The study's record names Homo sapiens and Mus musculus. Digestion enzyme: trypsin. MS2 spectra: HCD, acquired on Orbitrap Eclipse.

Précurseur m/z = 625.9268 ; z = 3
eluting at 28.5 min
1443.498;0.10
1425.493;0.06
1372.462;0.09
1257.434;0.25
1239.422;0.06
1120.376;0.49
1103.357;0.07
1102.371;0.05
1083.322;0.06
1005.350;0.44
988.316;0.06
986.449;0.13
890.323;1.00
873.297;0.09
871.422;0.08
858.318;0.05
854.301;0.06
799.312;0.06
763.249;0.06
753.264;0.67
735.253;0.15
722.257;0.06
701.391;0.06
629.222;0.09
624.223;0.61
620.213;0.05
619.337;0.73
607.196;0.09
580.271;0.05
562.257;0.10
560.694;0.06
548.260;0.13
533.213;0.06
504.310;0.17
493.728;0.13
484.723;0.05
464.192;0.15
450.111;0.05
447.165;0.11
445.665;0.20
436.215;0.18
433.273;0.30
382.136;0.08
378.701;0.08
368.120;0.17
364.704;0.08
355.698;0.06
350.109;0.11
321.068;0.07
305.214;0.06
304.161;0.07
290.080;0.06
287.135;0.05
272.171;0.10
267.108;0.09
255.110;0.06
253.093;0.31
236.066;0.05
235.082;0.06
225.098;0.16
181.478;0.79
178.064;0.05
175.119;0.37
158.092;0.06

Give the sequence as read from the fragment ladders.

At charge 3+, a precursor m/z of 625.9268 gives a neutral mass of 1874.759 Da.

Start at 19.018 (water plus a proton) and follow the y series from the C-terminus:
y1 175.119: +156.101 = R
y2 304.161: +129.042 = E
y3 464.192: +160.031 = C(+57.02)
y4 624.223: +160.031 = C(+57.02)
y5 753.264: +129.041 = E
y6 890.323: +137.059 = H
y7 1005.350: +115.027 = D
y8 1120.376: +115.026 = D
y9 1257.434: +137.058 = H
y10 1372.462: +115.028 = D
y11 1443.498: +71.036 = A
Last y ion to whole peptide (MH+): 432.27 = Q with the terminal +304.21

b series, read from the N-terminus, starting from a proton (1.007):
b1 433.273: +432.266 = Q with the terminal +304.21
b2 504.310: +71.037 = A
b3 619.337: +115.027 = D
b5 871.422: +252.085 = tentatively D + H, order unknown
b6 986.449: +115.027 = D

The matched sequence, [TMTpro]-QADHDDHEC[Carbamidomethyl]C[Carbamidomethyl]ER, has a theoretical mass of 1874.760 Da.

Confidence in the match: 99%
Labelled peaks:
* 158.092 = y1-NH3
* 175.119 = y1
* 225.098 = internal DH-CO
* 253.093 = internal DH
* 267.108 = internal HE
* 287.135 = y2-NH3
* 290.080 = internal EC[Carbamidomethyl]
* 304.161 = y2
* 305.214 = intact tag
* 321.068 = internal C[Carbamidomethyl]C[Carbamidomethyl]
* 368.120 = internal DHD
* 378.701 = b4++
* 382.136 = internal DHE
* 433.273 = b1
* 436.215 = b5++
* 445.665 = y6++
* 447.165 = y3-NH3
* 450.111 = internal EC[Carbamidomethyl]C[Carbamidomethyl]
* 464.192 = y3
* 484.723 = b6-H2O++
* 493.728 = b6++
* 504.310 = b2
* 560.694 = y8++
* 562.257 = b7++
* 607.196 = y4-NH3
* 619.337 = b3
* 620.213 = y9-H2O++
* 624.223 = y4
* 629.222 = y9++
* 722.257 = y11++
* 735.253 = y5-H2O
* 753.264 = y5
* 871.422 = b5
* 873.297 = y6-NH3
* 890.323 = y6
* 986.449 = b6
* 988.316 = y7-NH3
* 1005.350 = y7
* 1102.371 = y8-H2O
* 1103.357 = y8-NH3
* 1120.376 = y8
* 1239.422 = y9-H2O
* 1257.434 = y9
* 1372.462 = y10
* 1425.493 = y11-H2O
* 1443.498 = y11